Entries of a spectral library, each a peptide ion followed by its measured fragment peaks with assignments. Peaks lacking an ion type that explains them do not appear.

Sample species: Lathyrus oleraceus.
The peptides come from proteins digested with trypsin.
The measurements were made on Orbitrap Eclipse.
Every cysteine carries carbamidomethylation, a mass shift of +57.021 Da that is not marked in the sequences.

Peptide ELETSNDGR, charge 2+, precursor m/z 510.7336
84.0442 <20> Imm-E-H2O
86.0962 <10> Imm-L/I
102.0547 <27> a(1)
158.0922 <3> y(1)-NH3
175.1190 <4> y(1)
203.1023 <2> int ET-CO
213.0869 <10> int ET-H2O
215.1390 <83> a(2)
225.1234 <20> b(2)-H2O
231.0979 <4> int ET
232.1405 <46> y(2)
243.1340 <16> b(2)
266.1122 <2> y(5)-NH3^2+
274.6251 <3> y(5)^2+
316.1440 <2> y(6)-H2O^2+
325.1494 <4> y(6)^2+
347.1677 <14> y(3)
354.1656 <9> b(3)-H2O
372.1743 <2> b(3)
380.6645 <2> y(7)-H2O^2+
437.2044 <6> y(8)-H2O^2+
444.1842 <5> y(4)-NH3
455.2141 <6> b(4)-H2O
461.2106 <27> y(4)
530.2329 <3> y(5)-H2O
531.2162 <8> y(5)-NH3
548.2430 <74> y(5)
631.2803 <5> y(6)-H2O
632.2636 <4> y(6)-NH3
649.2902 <100> y(6)
760.3208 <26> y(7)-H2O
761.3046 <2> y(7)-NH3
778.3316 <80> y(7)
891.4152 <2> y(8)
Confidence: 0.99